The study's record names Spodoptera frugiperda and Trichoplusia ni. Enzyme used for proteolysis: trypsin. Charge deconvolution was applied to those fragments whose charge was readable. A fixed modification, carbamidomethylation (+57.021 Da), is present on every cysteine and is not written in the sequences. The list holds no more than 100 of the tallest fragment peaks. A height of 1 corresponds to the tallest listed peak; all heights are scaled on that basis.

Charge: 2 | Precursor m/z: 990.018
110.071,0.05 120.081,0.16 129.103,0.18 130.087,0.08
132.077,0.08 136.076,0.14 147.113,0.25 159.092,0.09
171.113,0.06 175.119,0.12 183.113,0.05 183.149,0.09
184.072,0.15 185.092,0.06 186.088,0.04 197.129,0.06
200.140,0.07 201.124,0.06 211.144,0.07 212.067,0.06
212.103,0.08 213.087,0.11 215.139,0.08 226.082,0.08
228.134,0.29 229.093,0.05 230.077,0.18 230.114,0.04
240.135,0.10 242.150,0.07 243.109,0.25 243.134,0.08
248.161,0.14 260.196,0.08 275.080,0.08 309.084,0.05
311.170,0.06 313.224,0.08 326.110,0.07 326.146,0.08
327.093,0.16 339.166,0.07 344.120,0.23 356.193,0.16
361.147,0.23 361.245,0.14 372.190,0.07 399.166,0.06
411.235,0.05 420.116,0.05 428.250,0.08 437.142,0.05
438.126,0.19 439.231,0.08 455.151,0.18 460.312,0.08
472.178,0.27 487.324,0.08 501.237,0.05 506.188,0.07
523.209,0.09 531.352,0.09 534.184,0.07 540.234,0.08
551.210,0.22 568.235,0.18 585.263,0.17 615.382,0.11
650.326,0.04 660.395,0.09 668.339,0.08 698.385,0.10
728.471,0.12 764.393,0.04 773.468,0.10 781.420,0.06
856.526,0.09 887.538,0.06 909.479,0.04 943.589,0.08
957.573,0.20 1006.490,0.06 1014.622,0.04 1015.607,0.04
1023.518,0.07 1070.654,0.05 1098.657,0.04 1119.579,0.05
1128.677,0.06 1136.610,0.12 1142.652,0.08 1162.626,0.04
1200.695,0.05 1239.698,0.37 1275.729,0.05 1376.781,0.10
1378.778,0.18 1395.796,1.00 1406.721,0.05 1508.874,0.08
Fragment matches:
y1	147.113
y2	248.161
y3	361.245
y4	460.312
y5	531.352
y6	660.395
y7	773.468
y9	943.589
y10	1014.622
y11	1128.677
y12	1275.729
y13	1376.781
b4	372.190
y1-H2O	129.103
y1-NH3	130.087
y17-NH3 2+	909.479
b3-H2O	240.135
immonium F	120.081
Interpretation: GSLNCATFNAGIIEAVLTK
Chance of being right: 99%
Not ruled out: none
Modifications: only the fixed ones
Chemical formula: C86H143N23O28S
Calculated mass: 1978.0194 Da
Explained intensity: 17%
Observed mass: 1978.021 Da